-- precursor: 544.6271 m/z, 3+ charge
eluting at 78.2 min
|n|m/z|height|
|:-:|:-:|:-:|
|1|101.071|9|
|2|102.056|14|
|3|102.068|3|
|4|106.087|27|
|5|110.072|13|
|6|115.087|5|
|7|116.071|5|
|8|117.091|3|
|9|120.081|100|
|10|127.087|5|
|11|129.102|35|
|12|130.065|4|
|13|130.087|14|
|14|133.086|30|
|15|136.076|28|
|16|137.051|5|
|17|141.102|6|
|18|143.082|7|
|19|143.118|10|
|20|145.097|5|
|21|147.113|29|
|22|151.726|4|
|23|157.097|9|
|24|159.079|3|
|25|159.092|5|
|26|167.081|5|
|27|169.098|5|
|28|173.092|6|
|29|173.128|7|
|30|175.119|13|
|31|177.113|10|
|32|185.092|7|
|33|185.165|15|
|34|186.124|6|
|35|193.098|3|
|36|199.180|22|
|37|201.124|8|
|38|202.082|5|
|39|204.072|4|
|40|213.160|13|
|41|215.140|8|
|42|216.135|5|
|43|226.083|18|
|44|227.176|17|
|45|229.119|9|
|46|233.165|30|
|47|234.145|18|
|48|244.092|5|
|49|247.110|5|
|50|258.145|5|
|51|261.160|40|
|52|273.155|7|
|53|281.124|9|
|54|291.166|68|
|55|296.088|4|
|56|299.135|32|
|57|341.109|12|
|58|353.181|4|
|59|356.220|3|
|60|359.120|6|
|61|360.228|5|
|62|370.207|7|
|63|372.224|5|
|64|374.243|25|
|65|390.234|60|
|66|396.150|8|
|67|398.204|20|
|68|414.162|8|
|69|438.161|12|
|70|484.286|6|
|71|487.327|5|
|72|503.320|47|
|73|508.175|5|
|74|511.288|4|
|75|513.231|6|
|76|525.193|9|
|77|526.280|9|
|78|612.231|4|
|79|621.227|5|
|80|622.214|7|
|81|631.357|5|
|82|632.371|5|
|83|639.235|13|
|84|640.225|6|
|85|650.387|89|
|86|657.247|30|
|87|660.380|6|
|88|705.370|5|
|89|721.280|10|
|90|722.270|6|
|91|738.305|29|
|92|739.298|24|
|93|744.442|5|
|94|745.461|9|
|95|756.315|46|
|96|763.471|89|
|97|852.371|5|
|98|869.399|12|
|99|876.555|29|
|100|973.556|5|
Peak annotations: y(1) +K (147.113), y(2) +S (234.145), y(3) +G (291.166), y(4) +V (390.234), y(5) +L (503.320), y(6) +F (650.387), y(7) +L (763.471), y(8) +L (876.555), b(2) +EN (244.092), b(3) +D (359.120), b(6) +PSN (657.247), b(7) +V (756.315), b(8) +L (869.399), y(1)-H2O (129.102), y(1)-NH3 (130.087), y(2)-H2O (216.135), y(3)-H2O (273.155), y(4)-H2O (372.224), y(6)-H2O (632.371), y(7)-H2O (745.461), b(2)-H2O (226.083), b(3)-H2O (341.109), b(4)-H2O (438.161), b(5)-H2O (525.193), b(6)-H2O (639.235), b(6)-NH3 (640.225), b(7)-H2O (738.305), b(8)-NH3 (852.371), a(1) (102.056), VG internal (157.097), PS-H2O internal (167.081), PS internal (185.092), VL-CO internal (185.165), LL-CO internal (199.180), SN internal (202.082), VL internal (213.160), LL internal (227.176), LF-CO internal (233.165), LF internal (261.160), PSN-H2O internal (281.124), PSN internal (299.135), FLV internal (360.228), LLF internal (374.243), PSNV internal (398.204), NDPS internal (414.162), LLFL internal (487.327), PSNVL internal (511.288), imm F (120.081)
First choice: ENDPSNVLLFLVGSK - near certain
Modified residues: none; Chemical formula: C73H118N18O24; Theoretical neutral mass: 1630.8566 Da; Backbone bonds with an ion: 11 of 14; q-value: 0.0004

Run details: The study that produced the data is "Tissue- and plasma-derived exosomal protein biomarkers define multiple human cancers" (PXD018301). Species in the dataset: Homo sapiens and Mus musculus. Digestion: trypsin. Note that fragmentation was by HCD.